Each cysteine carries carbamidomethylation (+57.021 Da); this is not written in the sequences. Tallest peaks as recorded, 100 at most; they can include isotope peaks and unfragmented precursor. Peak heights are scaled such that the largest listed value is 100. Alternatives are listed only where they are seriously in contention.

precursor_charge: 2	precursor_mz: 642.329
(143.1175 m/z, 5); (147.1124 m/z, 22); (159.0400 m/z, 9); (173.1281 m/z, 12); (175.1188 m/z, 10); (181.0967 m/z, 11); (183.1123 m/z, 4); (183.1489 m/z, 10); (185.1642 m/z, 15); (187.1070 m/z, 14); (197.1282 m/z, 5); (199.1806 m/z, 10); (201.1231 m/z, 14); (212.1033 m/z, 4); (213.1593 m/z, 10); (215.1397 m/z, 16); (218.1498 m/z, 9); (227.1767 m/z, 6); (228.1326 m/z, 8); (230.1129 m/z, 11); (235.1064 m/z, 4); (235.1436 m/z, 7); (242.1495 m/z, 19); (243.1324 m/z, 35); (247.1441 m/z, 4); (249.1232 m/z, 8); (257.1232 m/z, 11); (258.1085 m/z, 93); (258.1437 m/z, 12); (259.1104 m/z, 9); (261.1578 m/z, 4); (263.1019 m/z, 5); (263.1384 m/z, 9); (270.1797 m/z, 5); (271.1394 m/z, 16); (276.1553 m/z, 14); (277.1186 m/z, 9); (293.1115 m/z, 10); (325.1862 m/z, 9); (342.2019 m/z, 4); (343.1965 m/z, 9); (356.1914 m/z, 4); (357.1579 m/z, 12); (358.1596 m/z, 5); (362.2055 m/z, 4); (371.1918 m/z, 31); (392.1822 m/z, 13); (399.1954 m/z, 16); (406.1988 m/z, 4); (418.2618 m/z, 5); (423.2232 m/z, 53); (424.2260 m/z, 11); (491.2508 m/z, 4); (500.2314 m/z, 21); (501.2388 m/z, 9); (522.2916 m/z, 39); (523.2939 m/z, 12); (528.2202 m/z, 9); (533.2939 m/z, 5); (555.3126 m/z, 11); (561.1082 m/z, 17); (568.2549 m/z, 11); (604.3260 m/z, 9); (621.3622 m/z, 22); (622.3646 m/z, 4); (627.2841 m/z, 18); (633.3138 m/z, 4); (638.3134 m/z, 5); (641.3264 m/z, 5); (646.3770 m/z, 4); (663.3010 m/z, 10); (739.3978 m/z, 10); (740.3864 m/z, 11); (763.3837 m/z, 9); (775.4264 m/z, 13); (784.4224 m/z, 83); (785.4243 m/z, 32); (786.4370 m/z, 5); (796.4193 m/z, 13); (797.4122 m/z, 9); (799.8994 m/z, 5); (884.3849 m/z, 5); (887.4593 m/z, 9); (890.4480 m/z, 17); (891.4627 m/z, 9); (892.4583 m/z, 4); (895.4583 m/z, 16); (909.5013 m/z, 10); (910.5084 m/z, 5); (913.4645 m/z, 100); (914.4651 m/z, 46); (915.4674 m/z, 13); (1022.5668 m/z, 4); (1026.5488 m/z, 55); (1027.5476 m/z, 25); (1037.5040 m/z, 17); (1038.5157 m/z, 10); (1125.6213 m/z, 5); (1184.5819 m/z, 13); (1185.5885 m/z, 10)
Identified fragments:
147.11: y1
276.16: y2
423.22: y3
522.29: y4
621.36: y5
784.42: y6
913.46: y7
1026.55: y8
1125.62: y9
159.04: b1
258.11: b2
371.19: b3
500.23: b4
663.30: b5
258.14: y2-H2O
406.20: y3-NH3
895.46: y7-H2O
230.11: a2
343.20: a3
185.16: int(VL-CO)
213.16: int(VL)
215.14: int(LE-CO)
235.14: int(YV-CO)
243.13: int(LE)
247.14: int(VF)
249.12: int(FE-CO)
263.14: int(YV)
277.12: int(FE)
293.11: int(EY)
342.20: int(VLE)
362.21: int(YVV)
392.18: int(EYV)
491.25: int(EYVV)
259.11: b2 isotope
424.23: y3 isotope
501.24: b4 isotope
523.29: y4 isotope
622.36: y5 isotope
785.42: y6 isotope
914.47: y7 isotope
915.47: y7 2nd isotope
1027.55: y8 isotope
Best hit: (+43.01)-DVLEYVVFEK - high, 99%
Modifications: carbamylation on the N-terminus | Calculated monoisotopic mass: 1282.6445 Da | Share of listed intensity explained: 64% | Backbone bonds with an ion: 9 of 9 | Protein: Large ribosomal subunit protein mL45 (MRPL45, Q9BRJ2) | Residues: 241-250 | Order not fixed by the main ion series: none

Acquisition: The analysed material came from Homo sapiens. Sample conditions: strain: NB4; material: cells; medium: RPMI-1640; method: label-free nanoLC-MS/MS, Q Exactive, Top10 HCD. Peptides were produced with trypsin as the protease. Frag. method: HCD.